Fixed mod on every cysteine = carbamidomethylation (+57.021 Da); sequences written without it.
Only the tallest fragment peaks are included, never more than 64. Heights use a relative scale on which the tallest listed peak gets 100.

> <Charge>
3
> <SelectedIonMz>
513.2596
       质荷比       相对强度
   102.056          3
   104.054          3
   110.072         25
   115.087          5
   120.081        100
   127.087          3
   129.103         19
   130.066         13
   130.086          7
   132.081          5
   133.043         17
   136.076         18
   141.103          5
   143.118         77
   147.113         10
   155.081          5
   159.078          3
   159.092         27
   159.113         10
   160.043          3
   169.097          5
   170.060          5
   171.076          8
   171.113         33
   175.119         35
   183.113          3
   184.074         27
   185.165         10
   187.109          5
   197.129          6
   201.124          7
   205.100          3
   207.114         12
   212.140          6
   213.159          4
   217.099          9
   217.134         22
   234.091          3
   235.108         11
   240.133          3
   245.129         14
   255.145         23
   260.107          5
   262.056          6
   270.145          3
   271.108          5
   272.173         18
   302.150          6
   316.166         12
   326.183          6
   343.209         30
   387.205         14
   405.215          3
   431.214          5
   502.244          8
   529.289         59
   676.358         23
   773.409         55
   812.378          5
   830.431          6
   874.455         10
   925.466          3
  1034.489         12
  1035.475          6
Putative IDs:
1) AVFSVCTPFWAPR - confident, 99%
Modified residues: only the fixed ones
Molecular formula: C73H104N18O17S
Monoisotopic mass: 1536.7548 Da
Bond coverage: 10 of 12
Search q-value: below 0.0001
From protein: Epoxide hydrolase (NCU00350, Q7RZL5)
Residues: 156-168
Precursor neutral mass: 1536.757 Da
Residues whose order the peaks leave open: A1-V2, F3-S4
Matched peaks: 120.081: immonium F | 133.043: immonium C(cam) | 141.103: internal AP-CO | 143.118: a_2 | 159.092: immonium W | 159.113: internal SV-CO | 169.097: internal AP | 171.113: b_2 | 175.119: y_1 | 187.109: internal SV | 207.114: internal FS-CO | 217.099: internal FS-H2O | 217.134: internal PF-CO | 235.108: internal FS | 245.129: internal PF | 255.145: y_2-NH3 | 260.107: internal VC | 272.173: y_2 | 326.183: y_3-NH3 | 343.209: y_3 | 387.205: y_6++ | 405.215: b_4 | 502.244: internal PFWA | 529.289: y_4 | 676.358: y_5 | 773.409: y_6 | 874.455: y_7 | 1034.489: y_8

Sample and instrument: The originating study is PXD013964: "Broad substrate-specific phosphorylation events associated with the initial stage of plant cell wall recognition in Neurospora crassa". The biological material was derived from Neurospora crassa. Sample conditions: strain: FGSC 2489; genotype: wild type; medium: Vogel's salts, pre-grown on 2% sucrose; treatment: D-galacturonic acid + L-rhamnose; dose: 1 mM each; time: 2 minute. Digestion protease: trypsin. Spectra from Q Exactive.